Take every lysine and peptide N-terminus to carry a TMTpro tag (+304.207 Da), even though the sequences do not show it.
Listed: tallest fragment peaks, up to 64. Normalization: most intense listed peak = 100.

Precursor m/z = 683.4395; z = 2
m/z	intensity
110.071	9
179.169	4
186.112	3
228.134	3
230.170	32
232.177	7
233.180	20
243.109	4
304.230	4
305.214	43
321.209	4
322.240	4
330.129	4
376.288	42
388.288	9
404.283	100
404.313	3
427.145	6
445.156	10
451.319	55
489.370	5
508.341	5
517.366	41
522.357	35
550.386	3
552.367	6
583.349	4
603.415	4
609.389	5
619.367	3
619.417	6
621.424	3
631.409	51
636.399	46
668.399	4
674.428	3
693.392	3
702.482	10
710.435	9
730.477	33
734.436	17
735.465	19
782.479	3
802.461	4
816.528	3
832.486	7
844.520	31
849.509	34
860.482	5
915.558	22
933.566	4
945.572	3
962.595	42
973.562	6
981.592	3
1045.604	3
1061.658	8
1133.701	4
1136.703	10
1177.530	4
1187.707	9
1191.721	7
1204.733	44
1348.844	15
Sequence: VINVNAK, very high, 98%
PTMs: only the fixed ones
Matched intensity: 67%
Cleavages seen: 6 of 6
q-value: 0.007
Source protein: Calsequestrin-1 (Casq1, O09165)
Position in protein: 49-55
Species: Mus musculus
Neutral mass: 1364.864 Da
Explained peaks: internal IN 228.13, cleaved tag 305.21, a1 376.29, b1 404.28, y1 451.32, a2 489.37, b2 517.37, y2 522.36, a3 603.42, y3-NH3 619.37, b3 631.41, y3 636.40, precursor-H2O^2 674.43, a4 702.48, b4 730.48, y4 735.47, a5 816.53, y5-NH3 832.49, b5 844.52, y5 849.51, b6 915.56, y6-NH3 945.57, y6 962.60

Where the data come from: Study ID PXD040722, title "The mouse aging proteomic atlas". Organism: Mus musculus. The sample: strain: C57BL/6J; genotype: wild type; mixed in run: ages 6, 15, 24 and 30 months. The protein sample was treated with trypsin for digestion. Instrument: Orbitrap Fusion Lumos.